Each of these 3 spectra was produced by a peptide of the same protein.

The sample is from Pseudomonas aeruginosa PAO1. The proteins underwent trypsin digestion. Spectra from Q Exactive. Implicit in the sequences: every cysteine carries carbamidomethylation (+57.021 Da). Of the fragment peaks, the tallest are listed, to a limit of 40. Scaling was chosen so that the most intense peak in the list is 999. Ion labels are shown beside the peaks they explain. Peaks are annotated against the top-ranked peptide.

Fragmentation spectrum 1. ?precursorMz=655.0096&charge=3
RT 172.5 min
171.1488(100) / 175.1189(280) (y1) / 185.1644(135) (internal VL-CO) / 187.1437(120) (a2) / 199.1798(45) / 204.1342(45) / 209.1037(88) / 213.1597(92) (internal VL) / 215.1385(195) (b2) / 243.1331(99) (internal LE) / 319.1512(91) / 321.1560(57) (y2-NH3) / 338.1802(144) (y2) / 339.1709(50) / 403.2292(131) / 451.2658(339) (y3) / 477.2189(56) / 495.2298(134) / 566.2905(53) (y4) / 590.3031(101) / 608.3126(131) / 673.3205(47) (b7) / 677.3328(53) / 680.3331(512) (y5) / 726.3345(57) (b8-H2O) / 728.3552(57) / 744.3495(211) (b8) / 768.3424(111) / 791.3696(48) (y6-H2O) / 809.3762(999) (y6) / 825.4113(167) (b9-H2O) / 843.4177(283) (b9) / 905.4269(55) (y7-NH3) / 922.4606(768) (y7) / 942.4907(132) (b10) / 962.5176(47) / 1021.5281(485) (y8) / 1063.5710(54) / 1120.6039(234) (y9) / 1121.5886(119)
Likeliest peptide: LTSGQADAVVVLENDLYR (near certain)
Looks chimeric with: HAQGTICYTTSPVHTIEAFVAQGK/4 at m/z 654.83, with 204.1342 y2 | 209.1037 b2 | 403.2292 y4 | 495.2298 b5 | 608.3126 b6 | 768.3424 b7 | 1063.5710 y10

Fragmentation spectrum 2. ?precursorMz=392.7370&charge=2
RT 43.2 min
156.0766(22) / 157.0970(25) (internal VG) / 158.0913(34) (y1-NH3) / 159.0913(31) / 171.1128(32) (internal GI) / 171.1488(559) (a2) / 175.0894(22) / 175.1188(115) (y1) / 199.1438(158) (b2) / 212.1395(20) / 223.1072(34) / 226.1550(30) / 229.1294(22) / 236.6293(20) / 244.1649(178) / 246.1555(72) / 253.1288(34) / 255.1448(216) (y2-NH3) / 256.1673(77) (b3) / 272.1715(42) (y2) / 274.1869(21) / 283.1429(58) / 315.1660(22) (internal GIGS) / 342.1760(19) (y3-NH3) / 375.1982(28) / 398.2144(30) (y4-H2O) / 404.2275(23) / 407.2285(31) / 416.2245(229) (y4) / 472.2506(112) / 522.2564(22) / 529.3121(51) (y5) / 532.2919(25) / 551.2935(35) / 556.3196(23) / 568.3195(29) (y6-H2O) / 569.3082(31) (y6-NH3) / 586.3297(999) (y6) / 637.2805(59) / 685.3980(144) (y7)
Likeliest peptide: VVGIGSPR (near certain)

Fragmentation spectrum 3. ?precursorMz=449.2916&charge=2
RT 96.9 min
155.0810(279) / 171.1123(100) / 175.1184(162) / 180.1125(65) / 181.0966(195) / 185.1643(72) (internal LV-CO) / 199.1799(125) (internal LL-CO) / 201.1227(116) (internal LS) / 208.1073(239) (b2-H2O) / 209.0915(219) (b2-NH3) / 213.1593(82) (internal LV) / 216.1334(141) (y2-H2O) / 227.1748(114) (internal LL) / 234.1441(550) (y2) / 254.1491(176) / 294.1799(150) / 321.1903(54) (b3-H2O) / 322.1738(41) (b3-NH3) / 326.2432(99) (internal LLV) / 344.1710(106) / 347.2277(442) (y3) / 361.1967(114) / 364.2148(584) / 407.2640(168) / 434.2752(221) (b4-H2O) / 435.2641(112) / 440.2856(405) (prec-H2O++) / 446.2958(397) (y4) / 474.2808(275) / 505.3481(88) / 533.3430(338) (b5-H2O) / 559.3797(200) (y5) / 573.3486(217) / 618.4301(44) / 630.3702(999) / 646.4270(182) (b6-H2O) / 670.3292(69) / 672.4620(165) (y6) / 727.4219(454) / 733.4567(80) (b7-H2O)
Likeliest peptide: QPLLVLSK (near certain)
Looks chimeric with: VAPGVIWR/2 at m/z 449.27, with 171.1123 b2 | 175.1184 y1 | 361.1967 y2 | 474.2808 y3 | 573.3486 y4 | 630.3702 y5 | 727.4219 y6

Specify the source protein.
NADH-quinone oxidoreductase subunit G (nuoG, Q9I0J6).

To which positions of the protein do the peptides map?
QPLLVLSK (281-288), VVGIGSPR (309-316), LTSGQADAVVVLENDLYR (553-570).

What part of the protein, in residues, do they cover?
34 out of 905 residues (4%).